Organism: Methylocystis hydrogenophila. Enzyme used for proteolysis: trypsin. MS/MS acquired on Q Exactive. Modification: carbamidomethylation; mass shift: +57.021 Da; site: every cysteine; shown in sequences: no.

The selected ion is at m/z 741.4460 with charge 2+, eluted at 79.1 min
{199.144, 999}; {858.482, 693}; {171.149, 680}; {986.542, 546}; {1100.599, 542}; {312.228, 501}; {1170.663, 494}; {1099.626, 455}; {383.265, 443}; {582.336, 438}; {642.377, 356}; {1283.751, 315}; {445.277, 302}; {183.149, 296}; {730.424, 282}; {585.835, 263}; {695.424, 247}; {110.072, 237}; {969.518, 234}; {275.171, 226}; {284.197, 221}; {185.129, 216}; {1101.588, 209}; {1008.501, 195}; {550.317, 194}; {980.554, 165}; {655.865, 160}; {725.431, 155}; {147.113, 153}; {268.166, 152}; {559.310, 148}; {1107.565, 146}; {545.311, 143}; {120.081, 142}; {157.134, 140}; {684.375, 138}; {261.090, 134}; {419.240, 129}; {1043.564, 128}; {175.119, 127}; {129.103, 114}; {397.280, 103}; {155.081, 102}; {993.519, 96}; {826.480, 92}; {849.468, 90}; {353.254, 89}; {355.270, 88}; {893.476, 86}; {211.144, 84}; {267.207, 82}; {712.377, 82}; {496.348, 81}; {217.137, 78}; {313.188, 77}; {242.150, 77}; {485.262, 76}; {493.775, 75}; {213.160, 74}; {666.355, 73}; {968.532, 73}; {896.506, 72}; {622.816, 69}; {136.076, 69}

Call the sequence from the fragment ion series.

Precursor record: m/z 741.4460 | charge 2+ | neutral mass 1480.877 Da.

Reading from the C-terminal end, the y series starts at water plus a proton (19.018):
y1 147.113: +128.095 = K
y(n) 275.171: +128.058 = perhaps Q, or A + G (order unknown)
y(n) 445.277: +170.106 = perhaps A + V, or G + L/I (order unknown)
y(n) 582.336: +137.059 = H
y(n) 695.424: +113.088 = L/I
y(n) 858.482: +163.058 = Y
y(n) 986.542: +128.060 = Q
y(n) 1099.626: +113.084 = L/I
y(n) 1170.663: +71.037 = A
y(n) 1283.751: +113.088 = L/I
Gap from the last y ion to MH+: 198.13 = perhaps V + V

b series, reading in from the N-terminus, initial value a proton (1.007):
b2 199.144: +198.137 = perhaps V + V
b3 312.228: +113.084 = L/I
b4 383.265: +71.037 = A
b5 496.348: +113.083 = L/I

Putting the steps together: [198.137]LALQYLH[170.106][128.058]K. This is not a full sequence. I and L are not distinguished.

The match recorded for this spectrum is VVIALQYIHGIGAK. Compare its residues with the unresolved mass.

Gap 198.137 -> VV (198.137)
Gap 170.106 -> GI (170.106)
Gap 128.058 -> GA (128.059)
The whole peptide comes to 1480.877 Da, against 1480.877 measured.

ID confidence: 99%
Assigned peaks: 199.14 [b2], 858.48 [y8], 171.15 [a2], 986.54 [y9], 312.23 [b3], 1170.66 [y11], 1099.63 [y10], 383.27 [b4], 582.34 [y6], 642.38 [y12++], 1283.75 [y12], 445.28 [y5], 585.84 [y11++], 695.42 [y7], 110.07 [imm(H)], 969.52 [y9-NH3], 275.17 [y3], 284.20 [int. VIA], 185.13 [int. IA], 550.32 [y10++], 147.11 [y1], 157.13 [int. IA-CO], 129.10 [y1-H2O], 397.28 [int. VIAL], 355.27 [a4], 496.35 [b5], 313.19 [int. ALQ], 242.15 [int. LQ], 485.26 [y9-NH3++], 493.78 [y9++], 213.16 [int. VI], 136.08 [imm(Y)]
Probably co-isolated: IGPIGGQGAPLTPFR, charge 2, m/z 740.92; its peaks: 175.12 [y1], 268.17 [b3], 419.24 [y3], 730.42 [y6], 1043.56 [y10]